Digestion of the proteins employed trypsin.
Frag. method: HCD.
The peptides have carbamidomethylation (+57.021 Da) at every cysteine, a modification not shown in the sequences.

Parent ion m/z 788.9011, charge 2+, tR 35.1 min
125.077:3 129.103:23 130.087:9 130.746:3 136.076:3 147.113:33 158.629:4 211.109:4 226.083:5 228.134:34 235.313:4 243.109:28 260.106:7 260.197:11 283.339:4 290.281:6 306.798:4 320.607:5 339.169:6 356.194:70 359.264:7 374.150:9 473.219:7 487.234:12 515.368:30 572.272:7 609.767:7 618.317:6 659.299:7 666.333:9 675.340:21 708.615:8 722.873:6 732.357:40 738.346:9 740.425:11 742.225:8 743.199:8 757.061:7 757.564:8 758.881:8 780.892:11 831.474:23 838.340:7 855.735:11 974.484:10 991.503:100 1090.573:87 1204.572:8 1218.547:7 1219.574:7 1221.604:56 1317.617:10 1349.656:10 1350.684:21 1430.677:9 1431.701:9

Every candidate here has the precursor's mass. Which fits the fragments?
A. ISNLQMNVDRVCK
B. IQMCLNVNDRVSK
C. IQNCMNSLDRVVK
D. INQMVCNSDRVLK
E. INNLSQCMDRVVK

D, that is, INQMVCNSDRVLK.

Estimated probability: 0.99
Labelled peaks: y1-H2O 129.103, y1-NH3 130.087, y1 147.113, b2-NH3 211.109, b2 228.134, int(NQ) 243.109, int(QM) 260.106, y2 260.197, b3-NH3 339.169, b3 356.194, y3 359.264, int(NQM) 374.150, int(NQMV) 473.219, b4 487.234, y4 515.368, b10^2 609.767, b11^2 659.299, y11-H2O^2 666.333, y11^2 675.340, y12^2 732.357, y7 831.474, y8-NH3 974.484, y8 991.503, y9 1090.573, y10-NH3 1204.572, b10 1218.547, y10 1221.604, b11 1317.617, y11 1349.656, b12 1430.677